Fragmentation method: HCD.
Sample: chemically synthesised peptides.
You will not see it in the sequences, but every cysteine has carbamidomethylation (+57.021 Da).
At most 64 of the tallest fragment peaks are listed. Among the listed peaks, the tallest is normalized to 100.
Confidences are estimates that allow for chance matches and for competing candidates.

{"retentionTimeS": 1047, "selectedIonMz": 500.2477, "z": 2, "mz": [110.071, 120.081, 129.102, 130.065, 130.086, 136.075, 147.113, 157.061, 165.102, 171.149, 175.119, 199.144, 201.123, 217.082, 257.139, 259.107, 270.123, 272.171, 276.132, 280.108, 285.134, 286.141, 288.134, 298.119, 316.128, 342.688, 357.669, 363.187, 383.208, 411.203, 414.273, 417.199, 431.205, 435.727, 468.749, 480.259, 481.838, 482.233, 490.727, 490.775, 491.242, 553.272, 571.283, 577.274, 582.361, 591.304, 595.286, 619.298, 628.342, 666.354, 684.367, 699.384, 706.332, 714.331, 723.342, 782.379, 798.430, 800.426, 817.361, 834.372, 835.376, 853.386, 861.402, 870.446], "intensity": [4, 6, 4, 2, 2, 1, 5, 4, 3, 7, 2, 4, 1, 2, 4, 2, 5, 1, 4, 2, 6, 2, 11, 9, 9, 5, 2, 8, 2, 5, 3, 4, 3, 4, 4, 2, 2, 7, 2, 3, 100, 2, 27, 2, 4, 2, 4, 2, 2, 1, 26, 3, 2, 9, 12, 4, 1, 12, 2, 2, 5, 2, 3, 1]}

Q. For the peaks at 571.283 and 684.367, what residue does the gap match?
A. The interval measures 113.084 and matches leucine or isoleucine (L/I), residue mass 113.084.

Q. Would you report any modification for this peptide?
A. No, none.

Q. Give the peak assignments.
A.
- 147.113: y1 +K
- 363.187: y3 +SE
- 571.283: y5 +AH
- 684.367: y6 +I
- 342.688: y6(2+)
- 870.446: y7 +W
- 435.727: y7(2+)
- 316.128: b2 +EW
- 853.386: b7
- 129.102: y1-H2O
- 130.086: y1-NH3
- 482.233: y4-H2O
- 553.272: y5-H2O
- 666.354: y6-H2O
- 298.119: b2-H2O
- 411.203: b3-H2O
- 619.298: b5-H2O
- 706.332: b6-H2O
- 835.376: b7-H2O
- 288.134: a2
- 491.242: precursor-H2O(2+)
- 217.082: internal SE
- 110.071: immonium H

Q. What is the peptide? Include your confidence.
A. EWIAHSEK 99%

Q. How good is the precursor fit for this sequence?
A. Calculated m/z 500.2483 implies an error of -1.3 ppm.